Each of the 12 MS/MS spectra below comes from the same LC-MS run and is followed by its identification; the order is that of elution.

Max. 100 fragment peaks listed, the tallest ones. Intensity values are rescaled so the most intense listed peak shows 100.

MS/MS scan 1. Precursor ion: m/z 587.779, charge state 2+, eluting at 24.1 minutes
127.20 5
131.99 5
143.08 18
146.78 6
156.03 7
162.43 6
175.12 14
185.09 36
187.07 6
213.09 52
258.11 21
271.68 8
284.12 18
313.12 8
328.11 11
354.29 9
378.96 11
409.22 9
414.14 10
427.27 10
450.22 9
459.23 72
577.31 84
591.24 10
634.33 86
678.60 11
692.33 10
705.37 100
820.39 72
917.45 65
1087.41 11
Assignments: 143.08 is b2+, 175.12 is y1+, 185.09 is internal DP-CO, 187.07 is internal AD, 213.09 is internal DP, 258.11 is b3+, 284.12 is internal ADP, 328.11 is internal DPD, 409.22 is y3+, 450.22 is y9-H2O++, 459.23 is y9++, 577.31 is y5+, 634.33 is y6+, 705.37 is y7+, 820.39 is y8+, 917.45 is y9+
Peptide matches:
1. AADPDAGPAAYR (very high)
Modifications: none; Bonds covered: 8 of 11; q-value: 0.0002

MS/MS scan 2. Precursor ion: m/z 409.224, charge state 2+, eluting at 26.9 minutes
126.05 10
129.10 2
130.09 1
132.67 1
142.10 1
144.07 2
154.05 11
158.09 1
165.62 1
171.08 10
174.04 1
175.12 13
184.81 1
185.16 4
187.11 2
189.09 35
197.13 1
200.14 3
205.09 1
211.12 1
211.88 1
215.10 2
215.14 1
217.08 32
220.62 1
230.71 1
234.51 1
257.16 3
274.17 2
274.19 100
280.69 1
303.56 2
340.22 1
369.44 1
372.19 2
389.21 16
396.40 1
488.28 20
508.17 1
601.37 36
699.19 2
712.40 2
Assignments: 158.09 is y1-NH3+, 175.12 is y1+, 187.11 is internal VD-CO, 189.09 is a2+, 215.10 is internal VD, 217.08 is b2+, 257.16 is y2-NH3+, 274.19 is y2+, 372.19 is y3-NH3+, 389.21 is y3+, 488.28 is y4+, 601.37 is y5+, 712.40 is y6-H2O+
Peptide matches:
1. SEIVDVR (very high)
Modifications: none; Bonds covered: 5 of 6; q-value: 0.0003

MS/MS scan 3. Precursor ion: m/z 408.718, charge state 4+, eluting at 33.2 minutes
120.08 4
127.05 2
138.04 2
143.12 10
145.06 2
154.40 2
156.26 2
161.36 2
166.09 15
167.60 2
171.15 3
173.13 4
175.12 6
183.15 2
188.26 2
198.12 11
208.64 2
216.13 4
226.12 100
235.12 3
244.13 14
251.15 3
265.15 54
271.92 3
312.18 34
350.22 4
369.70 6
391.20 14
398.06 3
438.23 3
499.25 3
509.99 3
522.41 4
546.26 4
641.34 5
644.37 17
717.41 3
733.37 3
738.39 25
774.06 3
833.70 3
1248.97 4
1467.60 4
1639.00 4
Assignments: 175.12 is y1+, 312.18 is y2+, 350.22 is internal VIH, 369.70 is y6++, 438.23 is y7++, 641.34 is y5+, 738.39 is y6+
Peptide matches:
1. QDTTVVIHPLTDHR (high)
Modifications: none; Bonds covered: 5 of 13; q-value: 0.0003

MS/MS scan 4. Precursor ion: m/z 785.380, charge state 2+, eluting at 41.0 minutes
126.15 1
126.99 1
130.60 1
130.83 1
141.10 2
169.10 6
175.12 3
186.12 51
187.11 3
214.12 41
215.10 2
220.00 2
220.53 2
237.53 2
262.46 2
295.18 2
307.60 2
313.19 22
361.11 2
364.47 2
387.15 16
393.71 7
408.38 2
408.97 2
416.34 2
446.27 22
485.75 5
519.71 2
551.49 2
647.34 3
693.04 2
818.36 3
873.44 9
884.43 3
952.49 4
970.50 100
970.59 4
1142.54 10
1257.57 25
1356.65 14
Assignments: 141.10 is internal PA-CO, 169.10 is internal PA, 175.12 is y1+, 186.12 is a2+, 187.11 is internal VD-CO, 214.12 is b2+, 215.10 is internal VD, 295.18 is b3-H2O+, 313.19 is b3+, 387.15 is internal VDGD, 393.71 is y8++, 446.27 is y4+, 485.75 is y10++, 873.44 is y9+, 952.49 is y10-H2O+, 970.50 is y10+, 1142.54 is y12+, 1257.57 is y13+, 1356.65 is y14+
Peptide matches:
1. NVVDGDPSPAGDGTLR (very high)
Modifications: none; Bonds covered: 8 of 15; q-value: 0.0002

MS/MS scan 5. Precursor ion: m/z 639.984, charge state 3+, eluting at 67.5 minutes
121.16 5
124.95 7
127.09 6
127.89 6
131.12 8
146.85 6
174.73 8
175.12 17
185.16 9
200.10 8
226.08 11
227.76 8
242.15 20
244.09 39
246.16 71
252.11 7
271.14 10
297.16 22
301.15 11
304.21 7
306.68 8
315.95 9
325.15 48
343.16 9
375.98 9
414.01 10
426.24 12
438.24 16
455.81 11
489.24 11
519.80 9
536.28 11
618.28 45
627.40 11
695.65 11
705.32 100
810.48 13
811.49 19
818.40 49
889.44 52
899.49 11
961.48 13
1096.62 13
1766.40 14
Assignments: 175.12 is y1+, 200.10 is internal AQ, 226.08 is b2-H2O+, 244.09 is b2+, 246.16 is y2+, 271.14 is internal AQA, 301.15 is internal TAQ, 325.15 is b3-H2O+, 343.16 is b3+, 438.24 is b4-H2O+, 489.24 is y4+, 618.28 is y5+, 705.32 is y6+, 818.40 is y7+, 889.44 is y8+
Peptide matches:
1. ENVLMTAQAAALSEQDAR (very high)
Modifications: none; Bonds covered: 9 of 17; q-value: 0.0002

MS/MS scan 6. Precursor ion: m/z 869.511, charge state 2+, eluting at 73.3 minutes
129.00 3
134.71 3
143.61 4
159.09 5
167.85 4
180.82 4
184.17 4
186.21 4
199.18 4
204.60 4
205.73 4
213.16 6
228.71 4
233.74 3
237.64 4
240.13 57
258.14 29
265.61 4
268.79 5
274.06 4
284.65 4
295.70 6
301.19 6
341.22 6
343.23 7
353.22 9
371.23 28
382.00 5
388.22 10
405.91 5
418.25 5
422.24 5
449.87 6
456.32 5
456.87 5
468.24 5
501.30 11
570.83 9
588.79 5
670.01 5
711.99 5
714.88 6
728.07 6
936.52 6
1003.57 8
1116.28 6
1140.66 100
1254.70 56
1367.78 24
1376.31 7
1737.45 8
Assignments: 213.16 is internal VI, 240.13 is b3-H2O+, 258.14 is b3+, 301.19 is y3+, 341.22 is internal IIN, 343.23 is a4+, 353.22 is b4-H2O+, 371.23 is b4+, 388.22 is y4+, 501.30 is y5+, 570.83 is y11++, 1140.66 is y11+, 1254.70 is y12+, 1367.78 is y13+
Peptide matches:
1. GTVIINPTTQLVISGPK (high)
Modifications: none; Bonds covered: 7 of 16; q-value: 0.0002

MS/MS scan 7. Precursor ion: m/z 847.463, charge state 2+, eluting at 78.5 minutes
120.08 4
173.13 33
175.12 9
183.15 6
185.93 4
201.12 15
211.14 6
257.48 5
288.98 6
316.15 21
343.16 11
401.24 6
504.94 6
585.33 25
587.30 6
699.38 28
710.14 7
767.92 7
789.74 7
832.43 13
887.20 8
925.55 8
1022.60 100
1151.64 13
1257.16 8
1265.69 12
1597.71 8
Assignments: 173.13 is a2+, 175.12 is y1+, 183.15 is internal PL-CO, 201.12 is b2+, 211.14 is internal PL, 316.15 is b3+, 343.16 is internal DLN, 585.33 is y5+, 699.38 is y6+, 925.55 is y8+, 1022.60 is y9+, 1151.64 is y10+, 1265.69 is y11+
Peptide matches:
1. TVDLNEPLLNPIEAR (very high)
Modifications: none; Bonds covered: 9 of 14; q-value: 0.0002

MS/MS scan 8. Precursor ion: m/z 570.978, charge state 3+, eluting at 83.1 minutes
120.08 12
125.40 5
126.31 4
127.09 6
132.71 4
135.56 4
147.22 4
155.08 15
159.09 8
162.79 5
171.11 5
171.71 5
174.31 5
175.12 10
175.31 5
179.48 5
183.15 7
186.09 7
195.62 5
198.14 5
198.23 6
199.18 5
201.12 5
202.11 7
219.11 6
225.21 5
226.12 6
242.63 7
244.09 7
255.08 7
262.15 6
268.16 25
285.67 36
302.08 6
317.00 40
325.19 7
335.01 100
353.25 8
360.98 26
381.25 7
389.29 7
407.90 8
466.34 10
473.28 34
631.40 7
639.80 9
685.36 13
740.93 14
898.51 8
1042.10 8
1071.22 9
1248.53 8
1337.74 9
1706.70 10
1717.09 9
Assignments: 120.08 is immonium F, 127.09 is a2+, 155.08 is b2+, 175.12 is y1+, 226.12 is internal PGA, 268.16 is b3+, 285.67 is y6++, 325.19 is internal PGAV, 353.25 is a4+, 381.25 is b4+, 473.28 is y5+, 685.36 is y7+
Peptide matches:
1. GPLILAFANEDPGAVAR (high)
Modifications: none; Bonds covered: 7 of 16; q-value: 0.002

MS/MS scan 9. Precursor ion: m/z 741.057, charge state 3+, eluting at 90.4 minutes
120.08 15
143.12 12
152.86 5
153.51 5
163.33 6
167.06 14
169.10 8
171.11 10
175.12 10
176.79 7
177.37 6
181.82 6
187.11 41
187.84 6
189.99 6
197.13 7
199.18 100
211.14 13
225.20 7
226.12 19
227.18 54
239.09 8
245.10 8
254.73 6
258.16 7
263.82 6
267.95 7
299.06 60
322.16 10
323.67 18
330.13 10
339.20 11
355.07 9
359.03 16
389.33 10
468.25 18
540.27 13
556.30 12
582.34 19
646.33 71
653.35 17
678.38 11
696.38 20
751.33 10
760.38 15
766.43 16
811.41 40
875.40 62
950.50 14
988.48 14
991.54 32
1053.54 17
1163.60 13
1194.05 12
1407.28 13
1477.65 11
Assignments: 143.12 is internal GL-CO, 169.10 is internal PA, 171.11 is internal GL, 175.12 is y1+, 199.18 is a2+, 211.14 is internal PL, 226.12 is internal PAG, 227.18 is b2+, 258.16 is y2-CH4SO+, 322.16 is y2+, 323.67 is y5++, 330.13 is internal VDD, 339.20 is internal LPAG, 468.25 is internal PAGLE, 556.30 is b5+, 582.34 is y5-CH4SO+, 646.33 is y5+, 653.35 is b6+, 696.38 is y6-CH4SO+, 760.38 is y6+, 766.43 is b7+, 811.41 is y7-CH4SO+, 875.40 is y7+, 988.48 is y8+, 991.54 is b10+
Peptide matches:
1. LIVDDPLPAGLEIDNPNLM[Oxidation]R (very high)
Modifications: oxidation on M19; Bonds covered: 11 of 19; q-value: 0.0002

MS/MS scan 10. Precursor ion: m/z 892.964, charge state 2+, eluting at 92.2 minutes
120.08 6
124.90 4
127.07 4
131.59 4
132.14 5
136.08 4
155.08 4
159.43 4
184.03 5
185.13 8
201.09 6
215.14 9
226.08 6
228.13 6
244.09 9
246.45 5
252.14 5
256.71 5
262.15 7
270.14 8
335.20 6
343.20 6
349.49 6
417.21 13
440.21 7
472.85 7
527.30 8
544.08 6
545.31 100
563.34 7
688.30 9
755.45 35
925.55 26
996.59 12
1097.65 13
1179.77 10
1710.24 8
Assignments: 120.08 is immonium F, 155.08 is internal PG, 201.09 is internal AE, 215.14 is internal LT, 226.08 is b2-H2O+, 244.09 is b2+, 252.14 is internal PPG, 343.20 is internal LTAG, 545.31 is y5+, 688.30 is b6+, 755.45 is y7+, 925.55 is y9+, 996.59 is y10+, 1097.65 is y11+
Peptide matches:
1. ENMAELTAGLPLPPGFK (high)
Modifications: none; Bonds covered: 6 of 16; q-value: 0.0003

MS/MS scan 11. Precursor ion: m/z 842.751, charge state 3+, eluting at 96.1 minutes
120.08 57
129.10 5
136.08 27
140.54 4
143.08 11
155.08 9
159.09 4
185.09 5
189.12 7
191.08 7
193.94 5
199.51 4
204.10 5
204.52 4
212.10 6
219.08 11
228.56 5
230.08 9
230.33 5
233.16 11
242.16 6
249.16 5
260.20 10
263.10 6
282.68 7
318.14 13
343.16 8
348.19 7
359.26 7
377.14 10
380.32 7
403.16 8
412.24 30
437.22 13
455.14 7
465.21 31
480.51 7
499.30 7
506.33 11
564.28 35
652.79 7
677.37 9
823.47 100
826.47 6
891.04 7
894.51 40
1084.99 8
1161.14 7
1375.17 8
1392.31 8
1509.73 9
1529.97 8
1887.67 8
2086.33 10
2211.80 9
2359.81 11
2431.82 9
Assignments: 120.08 is immonium F, 129.10 is y1-H2O+, 136.08 is immonium Y, 155.08 is internal PG, 191.08 is a2+, 219.08 is b2+, 230.08 is internal DN, 260.20 is y2+, 263.10 is internal FD, 318.14 is internal PGY, 343.16 is internal DNL, 359.26 is y3+, 377.14 is internal FDN, 403.16 is b4-H2O+, 412.24 is y7++, 465.21 is internal PGYF, 506.33 is y4+, 564.28 is internal PGYFV, 823.47 is y7+, 894.51 is y8+
Peptide matches:
1. SMTTQGGGFYLFDNLAPGYFVLK (high)
Modifications: none; Bonds covered: 6 of 22; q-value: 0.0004

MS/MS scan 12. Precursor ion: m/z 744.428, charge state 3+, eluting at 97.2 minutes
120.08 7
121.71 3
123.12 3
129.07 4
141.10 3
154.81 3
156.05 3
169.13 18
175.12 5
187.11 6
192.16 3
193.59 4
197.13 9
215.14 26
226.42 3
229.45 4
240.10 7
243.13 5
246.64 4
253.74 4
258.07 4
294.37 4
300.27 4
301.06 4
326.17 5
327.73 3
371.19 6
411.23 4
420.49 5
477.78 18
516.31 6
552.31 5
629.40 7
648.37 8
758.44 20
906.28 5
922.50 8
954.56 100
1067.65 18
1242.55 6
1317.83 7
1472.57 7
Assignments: 169.13 is internal PV-CO, 175.12 is y1+, 197.13 is internal PV, 215.14 is a2+, 243.13 is b2+, 326.17 is internal PVE, 371.19 is internal LEQ, 477.78 is y8++, 516.31 is y4+, 552.31 is internal PVGNAL, 629.40 is y5+, 758.44 is y6+, 954.56 is y8+, 1067.65 is y9+
Peptide matches:
1. EIPVGNALLEQLPVELELVR (high)
Modifications: none; Bonds covered: 7 of 19; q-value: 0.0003

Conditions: This one is from Candidatus Thiodictyon syntrophicum str. Cad16. Sample details: strain: Cad16T; genome: GCA_002813775.1; material: cells from in situ dialysis bag culture; medium: autotrophic Pfennig's medium II; setting: Lake Cadagno chemocline, in situ. The protease used was trypsin. MS/MS on Q Exactive, fragmentation by HCD.